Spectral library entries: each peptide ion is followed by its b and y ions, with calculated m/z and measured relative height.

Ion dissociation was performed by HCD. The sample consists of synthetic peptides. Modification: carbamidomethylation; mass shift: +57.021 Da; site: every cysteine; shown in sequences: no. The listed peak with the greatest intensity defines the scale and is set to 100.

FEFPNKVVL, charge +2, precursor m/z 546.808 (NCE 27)
132.102 20 y1
231.170 23 y2
277.118 100 b2
335.218 6 y6++
382.192 2 b6++
408.753 30 y7++
424.187 12 b3
431.727 9 b7++
458.334 2 y4
481.261 4 b8++
572.377 5 y5
669.429 69 y6
763.377 10 b6
816.498 63 y7
862.446 50 b7
945.540 6 y8
961.514 18 b8

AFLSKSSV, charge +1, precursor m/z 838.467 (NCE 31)
205.118 3 y2
219.113 100 b2
292.150 4 y3
332.197 61 b3
419.229 47 b4
420.245 60 y4
507.277 66 y5
547.324 19 b5
620.361 19 y6
634.356 60 b6
721.388 22 b7
767.430 4 y7

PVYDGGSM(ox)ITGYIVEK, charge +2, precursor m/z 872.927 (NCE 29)
147.113 29 y1
197.128 100 b2
276.155 41 y2
360.192 32 b3
375.224 45 y3
475.219 44 b4
488.308 21 y4
532.240 13 b5
651.371 10 y5
676.294 13 b7
708.393 24 y6
774.866 34 y14++
809.440 54 y7
824.400 18 y15++
922.524 20 y8
936.413 19 b9
1069.560 19 y9
1094.482 15 b11
1257.546 23 b12
1270.635 61 y12
1385.662 34 y13
1548.725 48 y14

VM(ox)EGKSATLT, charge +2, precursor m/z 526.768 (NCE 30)
120.066 100 y1
233.150 36 y2
247.111 78 b2
334.197 5 y3
360.173 4 b7++
376.154 17 b3
403.716 18 y8++
410.697 28 b8++
433.175 7 b4
467.239 24 b9++
477.234 29 y9++
677.383 26 y7
719.339 18 b7
806.425 97 y8
820.387 70 b8
933.471 26 b9
953.461 24 y9

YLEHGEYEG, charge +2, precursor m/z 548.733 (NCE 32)
205.082 5 y2
277.155 6 b2
365.164 7 b6++
406.197 3 b3
543.256 10 b4
600.278 18 b5
691.268 4 y6
729.320 100 b6
820.311 4 y7
892.384 68 b7
933.395 5 y8

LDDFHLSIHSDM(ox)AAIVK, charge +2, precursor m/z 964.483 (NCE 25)
147.113 11 y1
246.181 30 y2
359.265 17 y3
628.273 39 b5
648.375 12 y6
719.380 25 y13++
741.357 51 b6
749.835 15 b13++
785.354 100 b14++
792.914 37 y14++
828.389 22 b7
841.896 69 b15++
850.434 68 y8
891.430 41 b16++
907.941 6 y16++
941.473 19 b8
987.493 50 y9
1078.532 19 b9
1100.577 16 y10
1187.609 58 y11
1280.591 11 b11
1300.693 14 y12
1437.752 9 y13
1569.700 12 b14

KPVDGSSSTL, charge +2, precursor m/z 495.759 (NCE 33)
132.102 100 y1
226.155 11 b2
233.150 62 y2
320.182 1 y3
325.223 32 b3
407.214 2 y4
440.250 20 b4
497.272 9 b5
584.304 21 b6
671.336 48 b7
758.368 71 b8
859.416 78 b9
862.415 2 y9

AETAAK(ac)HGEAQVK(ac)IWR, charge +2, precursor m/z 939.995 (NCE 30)
175.119 7 y1
201.087 5 b2
302.135 6 b3
361.198 20 y2
373.172 7 b4
444.209 14 b5
474.282 12 y3
614.314 16 b6
633.341 46 y10++
644.388 13 y4
718.394 27 y11++
751.373 21 b7
753.912 22 y12++
789.431 12 y13++
808.395 6 b8
839.955 32 y14++
871.515 7 y6
937.437 6 b9
942.552 24 y7
1071.595 14 y8
1128.616 100 y9
1136.533 4 b11
1235.601 5 b12
1265.675 76 y10
1405.707 7 b13
1435.781 14 y11
1506.818 6 y12
1518.791 5 b14

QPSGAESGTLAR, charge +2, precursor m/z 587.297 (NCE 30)
175.119 18 y1
226.119 9 b2
246.156 10 y2
313.151 6 b3
359.240 11 y3
460.288 7 y4
474.741 5 y10++
517.309 40 y5
523.267 18 y11++
570.252 6 b6
604.341 100 y6
733.384 99 y7
804.421 18 y8
861.442 22 y9
948.474 59 y10
1045.527 4 y11

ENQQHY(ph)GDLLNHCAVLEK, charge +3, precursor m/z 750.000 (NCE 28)
147.113 99 y1
276.155 53 y2
372.151 13 b3
389.239 45 y3
428.721 63 y7++
485.742 56 y8++
488.308 12 y4
526.677 10 b8++
542.284 31 y9++
559.345 15 y5
598.826 85 y10++
637.269 11 b5
719.376 62 y6
765.312 15 b12++
856.435 68 y7
874.895 75 y14++
880.846 34 b14++
930.380 100 b15++
970.477 55 y8
986.922 42 b16++
1051.443 41 b17++
1052.347 38 b8
1165.431 29 b9
1278.515 12 b10

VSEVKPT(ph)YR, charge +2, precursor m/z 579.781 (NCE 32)
175.119 30 y1
187.108 36 b2
316.150 100 b3
338.182 60 y2
372.676 6 y5++
415.219 42 b4
422.210 10 y6++
530.247 39 y8++
616.249 31 y4
640.366 7 b6
744.344 29 y5
843.412 22 y6
972.455 10 y7
1059.487 19 y8

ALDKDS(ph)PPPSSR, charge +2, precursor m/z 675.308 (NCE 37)
175.119 10 y1
185.128 7 b2
300.155 3 b3
446.236 7 y4
525.734 5 y9++
543.289 26 y5
583.248 3 y10++
640.341 100 y6
807.340 4 y7
922.367 4 y8